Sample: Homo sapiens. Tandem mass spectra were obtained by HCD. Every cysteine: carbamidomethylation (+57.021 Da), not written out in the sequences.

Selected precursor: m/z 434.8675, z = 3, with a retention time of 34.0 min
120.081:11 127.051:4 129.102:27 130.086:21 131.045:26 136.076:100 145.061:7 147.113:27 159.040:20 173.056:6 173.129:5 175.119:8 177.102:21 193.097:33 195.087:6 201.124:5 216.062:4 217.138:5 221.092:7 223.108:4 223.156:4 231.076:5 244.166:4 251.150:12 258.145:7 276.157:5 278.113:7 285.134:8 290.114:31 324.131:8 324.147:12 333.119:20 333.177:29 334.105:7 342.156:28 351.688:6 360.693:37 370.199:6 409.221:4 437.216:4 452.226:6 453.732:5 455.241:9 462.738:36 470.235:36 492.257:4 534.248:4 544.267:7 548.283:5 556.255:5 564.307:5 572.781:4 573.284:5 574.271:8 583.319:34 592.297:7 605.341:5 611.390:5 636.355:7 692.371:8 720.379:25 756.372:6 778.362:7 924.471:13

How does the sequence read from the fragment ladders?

Precursor: m/z 434.8675; charge: 3+; neutral mass: 1301.581 Da.

y series, reading in from the C-terminus, initial value water plus a proton (19.018):
y1 147.113: +128.095 = K
y2 276.157: +129.044 = E
y3 333.177: +57.020 = G
y4 470.235: +137.058 = H
y5 583.319: +113.084 = L/I
y6 720.379: +137.060 = H
y8 924.471: +204.092 = a mass that would fit F + G
Between the last y ion and the whole peptide (MH+): 378.12 = a gap (residues unknown)

b series | from N-terminus | start H+ (1.007):
b1 159.040: +158.033 = N(+0.98) with the terminal +43.01
b2 216.062: +57.022 = G

Between the cleavages of b 216.062 and y 924.471, by the precursor mass: 163.06 = Y

Partial sequence: (carb)-N(deam)GY<gap 204.092>HLHGEK. I and L are not distinguished.

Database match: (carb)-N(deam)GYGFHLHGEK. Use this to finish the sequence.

204.092: GF, 204.090 by calculation
Its calculated mass is 1301.579 Da, and the precursor gives 1301.581.

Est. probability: 99%
Interpreted peaks: 147.113 y(1) | 276.157 y(2) | 333.177 y(3) | 470.235 y(4) | 583.319 y(5) | 720.379 y(6) | 360.693 y(6)(2+) | 924.471 y(8) | 462.738 y(8)(2+) | 544.267 y(9)(2+) | 572.781 y(10)(2+) | 159.040 b(1) | 216.062 b(2) | 129.102 y(1)-18 | 130.086 y(1)-17 | 258.145 y(2)-18 | 452.226 y(4)-18 | 351.688 y(6)-18(2+) | 453.732 y(8)-18(2+) | 131.045 a(1) | 193.097 internal-GY-28 | 195.087 internal-HG | 221.092 internal-GY | 223.156 internal-HL-28 | 251.150 internal-HL | 278.113 internal-GYG | 285.134 internal-FH | 324.131 internal-HGE | 342.156 internal-GFH | 437.216 internal-LHGE | 455.241 internal-GFHL | 120.081 imm F | 136.076 imm Y | 573.284 y(10)(2+)+i